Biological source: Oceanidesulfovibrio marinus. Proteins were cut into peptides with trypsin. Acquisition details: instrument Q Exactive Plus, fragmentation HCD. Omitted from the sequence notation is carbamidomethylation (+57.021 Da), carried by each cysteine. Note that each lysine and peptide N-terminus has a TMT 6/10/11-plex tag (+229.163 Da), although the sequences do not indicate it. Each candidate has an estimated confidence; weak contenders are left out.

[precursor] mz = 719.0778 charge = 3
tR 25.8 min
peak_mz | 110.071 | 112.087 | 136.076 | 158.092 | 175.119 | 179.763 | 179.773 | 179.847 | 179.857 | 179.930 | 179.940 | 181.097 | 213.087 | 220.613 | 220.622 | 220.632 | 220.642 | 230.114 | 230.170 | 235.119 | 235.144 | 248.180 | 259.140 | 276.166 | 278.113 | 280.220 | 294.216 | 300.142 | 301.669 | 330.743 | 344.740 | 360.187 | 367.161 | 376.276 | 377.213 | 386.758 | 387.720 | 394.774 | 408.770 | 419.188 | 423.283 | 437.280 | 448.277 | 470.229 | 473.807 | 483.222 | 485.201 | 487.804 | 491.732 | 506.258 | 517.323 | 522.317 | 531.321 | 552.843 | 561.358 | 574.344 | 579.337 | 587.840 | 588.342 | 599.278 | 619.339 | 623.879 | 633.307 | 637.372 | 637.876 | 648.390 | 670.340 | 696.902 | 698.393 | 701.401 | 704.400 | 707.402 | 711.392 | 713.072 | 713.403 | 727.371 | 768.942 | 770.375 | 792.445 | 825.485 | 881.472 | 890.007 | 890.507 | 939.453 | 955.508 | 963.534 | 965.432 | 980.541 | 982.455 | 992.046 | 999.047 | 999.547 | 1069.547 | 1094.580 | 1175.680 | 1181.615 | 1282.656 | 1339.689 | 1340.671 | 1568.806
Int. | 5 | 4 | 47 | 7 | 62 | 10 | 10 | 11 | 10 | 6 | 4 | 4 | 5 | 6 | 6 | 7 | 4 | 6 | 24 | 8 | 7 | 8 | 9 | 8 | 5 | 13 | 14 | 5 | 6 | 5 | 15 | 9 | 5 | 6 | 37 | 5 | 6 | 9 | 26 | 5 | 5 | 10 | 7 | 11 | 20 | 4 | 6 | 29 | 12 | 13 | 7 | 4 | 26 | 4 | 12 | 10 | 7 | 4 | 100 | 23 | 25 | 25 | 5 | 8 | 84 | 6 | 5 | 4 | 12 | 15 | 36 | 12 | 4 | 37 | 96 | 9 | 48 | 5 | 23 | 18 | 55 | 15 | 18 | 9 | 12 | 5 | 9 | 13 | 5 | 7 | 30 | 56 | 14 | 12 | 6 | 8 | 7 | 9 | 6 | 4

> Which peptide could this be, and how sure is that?
KTQGTSNVYVLETTR
ID confidence: very strong
Alternatives: none

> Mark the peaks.
588.34 [b7^2], 713.40 [p-NH3^3], 637.88 [b8^2], 175.12 [y1], 881.47 [y7], 768.94 [b10^2], 136.08 [imm. Y], 713.07 [p-H2O^3], 377.21 [y3], 487.80 [b5^2], 531.32 [b6^2], 408.77 [b3^2], 619.34 [y5], 230.17 [whole tag], 825.49 [b11^2], 890.51 [b12^2 iso1], 890.01 [b12^2], 344.74 [b2^2], 294.22 [b1^2], 506.26 [y4], 980.54 [y8], 1094.58 [y9], 437.28 [b4^2], 1339.69 [y12], 360.19 [y3-NH3], 259.14 [y2-NH3], 276.17 [y2], 1181.62 [y10], 1282.66 [y11], 158.09 [y1-NH3], 579.34 [b7-H2O^2], 230.11 [int(TQ)], 1175.68 [b7], 670.34 [y12^2], 522.32 [b6-H2O^2], 112.09 [imm. R-NH3]

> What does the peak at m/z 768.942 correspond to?
The m/z 768.942 peak is b10^2, meaning the first 10 residues (KTQGTSNVYV), charge 2+.

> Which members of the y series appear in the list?
y1, y2, y3, y4, y5, y7, y8, y9, y10, y11 and y12.